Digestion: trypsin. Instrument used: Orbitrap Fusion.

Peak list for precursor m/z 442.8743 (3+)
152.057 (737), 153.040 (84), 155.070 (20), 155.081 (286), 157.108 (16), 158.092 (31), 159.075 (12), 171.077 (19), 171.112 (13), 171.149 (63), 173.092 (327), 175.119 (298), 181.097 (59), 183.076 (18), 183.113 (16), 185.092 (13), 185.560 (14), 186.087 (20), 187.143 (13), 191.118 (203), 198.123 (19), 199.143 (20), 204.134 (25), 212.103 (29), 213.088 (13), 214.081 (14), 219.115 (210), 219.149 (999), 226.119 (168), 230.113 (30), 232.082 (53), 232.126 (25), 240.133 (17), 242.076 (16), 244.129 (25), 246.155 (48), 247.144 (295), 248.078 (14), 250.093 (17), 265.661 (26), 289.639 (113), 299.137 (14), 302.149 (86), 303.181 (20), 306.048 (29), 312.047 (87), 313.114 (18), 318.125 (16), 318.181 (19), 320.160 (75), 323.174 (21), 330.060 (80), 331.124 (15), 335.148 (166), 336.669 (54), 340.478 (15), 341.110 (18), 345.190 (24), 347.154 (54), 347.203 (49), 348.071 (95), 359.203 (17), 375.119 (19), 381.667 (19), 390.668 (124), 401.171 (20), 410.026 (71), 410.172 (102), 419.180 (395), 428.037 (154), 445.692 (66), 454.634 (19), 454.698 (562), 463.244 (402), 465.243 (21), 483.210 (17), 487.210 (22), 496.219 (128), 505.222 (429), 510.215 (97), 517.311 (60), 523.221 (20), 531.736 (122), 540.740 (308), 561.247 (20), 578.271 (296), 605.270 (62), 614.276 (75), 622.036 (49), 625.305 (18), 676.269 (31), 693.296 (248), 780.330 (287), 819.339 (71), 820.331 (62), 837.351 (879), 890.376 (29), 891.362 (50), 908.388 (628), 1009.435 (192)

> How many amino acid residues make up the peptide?
Its length is 12 residues.

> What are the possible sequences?
VFATAGSDDKC(+57.02)R, firm

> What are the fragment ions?
219.149: a2
837.351: y7
908.388: y8
454.698: y8^2+
505.222: y9^2+
463.244: y3
419.180: y7^2+
173.092: int(AT)
540.740: y10^2+
175.119: y1
578.271: y4
247.144: b2
780.330: y6
155.081: int(AT-H2O)
693.296: y5
1009.435: y9
335.148: y2
496.219: y9-H2O^2+
390.668: y6^2+
531.736: y10-H2O^2+
289.639: y4^2+
410.172: y7-H2O^2+
302.149: int(FAT-H2O)
614.276: y11^2+
320.160: int(FAT)
819.339: y7-H2O
445.692: y8-H2O^2+
605.270: y11-H2O^2+
820.331: y7-NH3
347.154: y5^2+
891.362: y8-NH3
676.269: y5-NH3
158.092: y1-NH3
230.113: int(TAG)
890.376: y8-H2O
212.103: int(TAG-H2O)
244.129: int(DK)
232.126: y3^2+
561.247: y4-NH3
381.667: y6-H2O^2+
318.181: b3
157.108: y1-H2O
318.125: y2-NH3
331.124: int(AGSD)

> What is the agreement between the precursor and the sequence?
The expected m/z is 442.8751, making the error -1.8 ppm.

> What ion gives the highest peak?
For m/z 219.149, the assignment is a2: the first 2 residues (VF), charge 1+, minus CO.

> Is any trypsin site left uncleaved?
Total missed: 1 (after K10).